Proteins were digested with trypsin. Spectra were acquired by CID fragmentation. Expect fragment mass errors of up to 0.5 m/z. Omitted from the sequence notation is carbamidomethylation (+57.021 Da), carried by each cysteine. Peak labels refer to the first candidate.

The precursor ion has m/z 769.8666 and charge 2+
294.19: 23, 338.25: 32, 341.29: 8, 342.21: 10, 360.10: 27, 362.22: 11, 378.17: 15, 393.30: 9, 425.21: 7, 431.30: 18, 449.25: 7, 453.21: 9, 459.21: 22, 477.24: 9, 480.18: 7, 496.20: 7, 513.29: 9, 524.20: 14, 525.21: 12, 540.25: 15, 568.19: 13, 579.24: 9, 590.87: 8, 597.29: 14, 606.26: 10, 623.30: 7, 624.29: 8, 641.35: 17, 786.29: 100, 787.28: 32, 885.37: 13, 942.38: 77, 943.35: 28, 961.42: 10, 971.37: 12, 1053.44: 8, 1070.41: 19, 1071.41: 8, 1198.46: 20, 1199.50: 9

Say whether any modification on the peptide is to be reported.
Nope.

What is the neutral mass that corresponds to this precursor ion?
Taking the proton mass 1.00728 off the m/z and then multiplying by 2 gives 1537.719 Da.

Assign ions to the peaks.
ion	m/z
y2 +YR	338.25
y3 +D	453.21
y4 +D	568.19
y6 +SM	786.29
y7 +V	885.37
y8 +G	942.38
y9 +Q	1070.41
y10 +Q	1198.46
b3 +VIQ	341.29
b5 +QQ	597.29
b9	971.37
y9-17	1053.44
y10-18^2	590.87
b5-18	579.24
y6 isotope	787.28
y8 isotope	943.35
y9 isotope	1071.41
y10 isotope	1199.50

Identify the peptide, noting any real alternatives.
1. VIQQQGVSMDDYR, 99%

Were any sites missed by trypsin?
Missed cleavages: none.